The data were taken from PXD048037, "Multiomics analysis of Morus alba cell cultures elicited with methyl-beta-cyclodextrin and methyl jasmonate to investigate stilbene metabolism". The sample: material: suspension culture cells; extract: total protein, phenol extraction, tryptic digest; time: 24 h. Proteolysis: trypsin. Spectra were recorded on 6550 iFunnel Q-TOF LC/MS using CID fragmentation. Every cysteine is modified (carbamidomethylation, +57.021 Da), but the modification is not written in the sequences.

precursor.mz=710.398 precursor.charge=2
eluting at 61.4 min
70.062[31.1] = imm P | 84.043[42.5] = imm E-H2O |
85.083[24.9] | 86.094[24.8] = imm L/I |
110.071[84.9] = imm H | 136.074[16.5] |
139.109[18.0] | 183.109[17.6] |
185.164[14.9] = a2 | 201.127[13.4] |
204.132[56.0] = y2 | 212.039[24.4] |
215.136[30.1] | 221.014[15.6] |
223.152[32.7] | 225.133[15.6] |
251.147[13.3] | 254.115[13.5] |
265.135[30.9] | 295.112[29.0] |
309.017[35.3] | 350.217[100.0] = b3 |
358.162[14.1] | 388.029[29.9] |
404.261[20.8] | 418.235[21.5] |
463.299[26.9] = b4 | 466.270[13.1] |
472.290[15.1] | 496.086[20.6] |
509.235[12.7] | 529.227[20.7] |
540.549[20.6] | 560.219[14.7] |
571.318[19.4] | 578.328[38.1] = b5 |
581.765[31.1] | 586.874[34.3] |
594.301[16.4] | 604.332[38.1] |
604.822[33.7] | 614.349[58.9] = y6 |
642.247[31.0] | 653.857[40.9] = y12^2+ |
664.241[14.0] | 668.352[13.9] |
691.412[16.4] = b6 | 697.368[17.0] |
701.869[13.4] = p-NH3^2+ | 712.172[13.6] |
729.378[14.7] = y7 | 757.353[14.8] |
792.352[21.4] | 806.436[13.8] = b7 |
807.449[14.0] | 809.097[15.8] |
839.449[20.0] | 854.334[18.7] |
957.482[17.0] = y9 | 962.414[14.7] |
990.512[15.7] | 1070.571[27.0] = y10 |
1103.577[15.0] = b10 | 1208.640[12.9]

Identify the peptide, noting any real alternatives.
IVHIDIDPAEIGK, probability 99%

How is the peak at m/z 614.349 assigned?
m/z 614.349 is identified as y6, representing the last 6 residues (PAEIGK), charge 1+.

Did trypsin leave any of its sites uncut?
None were missed.

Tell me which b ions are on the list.
b3, b4, b5, b6, b7 and b10.